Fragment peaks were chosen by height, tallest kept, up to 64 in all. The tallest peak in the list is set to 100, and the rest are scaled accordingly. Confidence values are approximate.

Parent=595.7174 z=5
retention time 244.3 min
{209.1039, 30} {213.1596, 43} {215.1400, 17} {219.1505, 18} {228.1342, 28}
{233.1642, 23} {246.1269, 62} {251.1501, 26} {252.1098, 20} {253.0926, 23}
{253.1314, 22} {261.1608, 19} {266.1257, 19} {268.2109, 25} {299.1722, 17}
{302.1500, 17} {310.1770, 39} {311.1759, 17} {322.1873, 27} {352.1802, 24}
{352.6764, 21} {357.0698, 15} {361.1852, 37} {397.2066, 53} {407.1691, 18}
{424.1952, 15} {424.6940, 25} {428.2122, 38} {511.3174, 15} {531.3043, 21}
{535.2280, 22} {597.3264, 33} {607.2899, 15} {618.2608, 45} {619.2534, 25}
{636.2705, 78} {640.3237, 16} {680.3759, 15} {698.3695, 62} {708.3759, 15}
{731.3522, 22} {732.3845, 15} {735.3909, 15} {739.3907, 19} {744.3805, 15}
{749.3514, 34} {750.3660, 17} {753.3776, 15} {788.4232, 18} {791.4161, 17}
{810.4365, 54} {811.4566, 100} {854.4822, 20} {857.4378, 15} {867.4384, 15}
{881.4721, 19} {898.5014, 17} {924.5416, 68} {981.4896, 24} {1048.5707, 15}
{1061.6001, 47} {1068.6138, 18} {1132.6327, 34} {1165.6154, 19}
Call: GPDHQTILFNHGAVQNIAHLLTSLSYK
Est. probability: 0.99
Chemical formula: C134H208N38O39
Mass error: +1.5 ppm
Matched intensity: 57%
Neutral mass: 2973.551 Da
Order taken from the database: G1-H4, L8-V14, N16-I17, S23-L24, Y26-K27
Assigned peaks:
y2 310.1770
y3 397.2066
y5 597.3264
y6 698.3695
y7 811.4566
y8 924.5416
y9 1061.6001
y9++ 531.3043
y10 1132.6327
y12++ 680.3759
b4 407.1691
b5 535.2280
b6 636.2705
b7 749.3514
b14++ 744.3805
y19-NH3++ 1048.5707
b6-H2O 618.2608
b6-NH3 619.2534
b7-H2O 731.3522
internal AH 209.1039
internal TI 215.1400
internal VQ 228.1342
internal LF-CO 233.1642
internal HL 251.1501
internal NH 252.1098
internal DH 253.0926
internal LF 261.1608
internal HQ 266.1257
internal AVQ 299.1722
internal IAH 322.1873

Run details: The analysed material came from Homo sapiens. Conditions of this sample: material: eutopic endometrial stromal cells; method: SILAC spike-in standard, Q Exactive LC-MS/MS. The peptides result from digestion with trypsin. Fragmentation type: HCD.